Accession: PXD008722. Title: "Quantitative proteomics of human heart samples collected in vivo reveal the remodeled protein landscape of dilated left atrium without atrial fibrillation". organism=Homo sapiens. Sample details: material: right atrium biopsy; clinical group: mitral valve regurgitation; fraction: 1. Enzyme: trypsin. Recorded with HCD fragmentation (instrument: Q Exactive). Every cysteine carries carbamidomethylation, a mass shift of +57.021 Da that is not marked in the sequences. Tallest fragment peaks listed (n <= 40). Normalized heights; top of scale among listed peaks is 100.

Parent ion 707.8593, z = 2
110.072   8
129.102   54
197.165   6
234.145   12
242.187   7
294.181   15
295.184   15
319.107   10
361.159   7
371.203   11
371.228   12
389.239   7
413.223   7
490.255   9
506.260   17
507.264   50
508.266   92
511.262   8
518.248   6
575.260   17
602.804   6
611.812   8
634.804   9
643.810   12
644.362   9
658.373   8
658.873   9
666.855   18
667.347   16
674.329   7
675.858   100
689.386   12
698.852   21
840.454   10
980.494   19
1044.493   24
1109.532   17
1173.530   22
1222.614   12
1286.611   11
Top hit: KLEGGQQVGM[Oxidation]HSK 99%
Modified residues: oxidation on M10
Elemental formula: C58H99N19O20S
Precursor error: +0.4 ppm
Cleavages seen: 8 of 12
Protein: Serine/threonine-protein kinase Nek9 (NEK9, Q8TD19)
Location: 933-945
Taxon: Homo sapiens
Order not shown by the fragments: G4-Q7, G9-M10
Ions assigned: immonium H (110.072) | y1-18 (129.102) | y2 (234.145) | b2 (242.187) | y3 (371.203) | b3 (371.228) | y5-64 (511.262) | y5 (575.260) | y12-64^2 (611.812) | b12^2 (634.804) | y12^2 (643.810) | y6 (674.329) | precursor-64^2 (675.858) | precursor-18^2 (698.852) | b8 (840.454) | y10-64 (980.494) | y10 (1044.493) | y11-64 (1109.532) | y11 (1173.530) | y12-64 (1222.614) | y12 (1286.611)